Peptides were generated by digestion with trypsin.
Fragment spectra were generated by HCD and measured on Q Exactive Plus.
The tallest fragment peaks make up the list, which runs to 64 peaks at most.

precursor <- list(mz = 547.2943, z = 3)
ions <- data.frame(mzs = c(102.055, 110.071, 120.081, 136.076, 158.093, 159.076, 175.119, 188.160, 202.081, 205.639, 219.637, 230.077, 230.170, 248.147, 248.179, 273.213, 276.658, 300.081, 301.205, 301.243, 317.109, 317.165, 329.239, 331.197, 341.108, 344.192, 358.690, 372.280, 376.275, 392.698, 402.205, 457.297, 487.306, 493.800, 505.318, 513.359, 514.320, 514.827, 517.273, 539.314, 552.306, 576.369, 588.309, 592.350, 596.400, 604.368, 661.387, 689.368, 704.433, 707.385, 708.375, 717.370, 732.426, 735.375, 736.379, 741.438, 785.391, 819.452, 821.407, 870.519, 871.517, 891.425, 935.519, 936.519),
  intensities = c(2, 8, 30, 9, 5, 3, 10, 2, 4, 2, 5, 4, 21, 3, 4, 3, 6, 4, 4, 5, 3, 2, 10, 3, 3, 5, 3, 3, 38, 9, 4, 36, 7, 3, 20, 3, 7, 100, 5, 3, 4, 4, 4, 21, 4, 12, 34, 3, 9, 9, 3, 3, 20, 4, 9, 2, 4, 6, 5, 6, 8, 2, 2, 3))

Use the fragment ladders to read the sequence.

Converting the precursor at m/z 547.2943 (3+) to neutral mass gives 1638.861 Da.

y series (read from the C-terminus; start 19.018, water plus a proton):
y1 376.275: +357.257 = K(+229.16)
y2 505.318: +129.043 = E
y3 592.350: +87.032 = S
Between the last y ion and the whole peptide (MH+): 1047.52 = a gap that this step does not resolve

Series: b; read from: N-terminus; start: a proton (1.007):
b1 329.239: +328.232 = V with the terminal +229.16
b2 457.297: +128.058 = Q
b3 604.368: +147.071 = F
b4 661.387: +57.019 = G
b5 732.426: +71.039 = A
b6 819.452: +87.026 = S

b 819.452 plus y 592.350 differs from the neutral mass plus two protons by 229.07 = a gap (could be D + N, in either order)

From these steps alone: (tmt)-VQFGAS[gap 229.07]SEK(tmt).

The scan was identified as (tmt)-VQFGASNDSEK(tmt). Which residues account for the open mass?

- ND: calculated 229.070, observed 229.07
Calculated mass 1638.862 Da; observed 1638.861 Da.

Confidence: 0.99
Annotated peaks:
- Imm-E, 102.055
- Imm-F, 120.081
- int AS, 159.076
- int SN, 202.081
- int ND, 230.077
- intact tag, 230.170
- a1, 301.243
- int SND, 317.109
- b1, 329.239
- y1, 376.275
- y5-H2O++, 402.205
- b2, 457.297
- y2-H2O, 487.306
- y2, 505.318
- a3, 576.369
- y3, 592.350
- b3, 604.368
- b4, 661.387
- y4-H2O, 689.368
- a5, 704.433
- b5, 732.426
- b6, 819.452
- y6-NH3, 891.425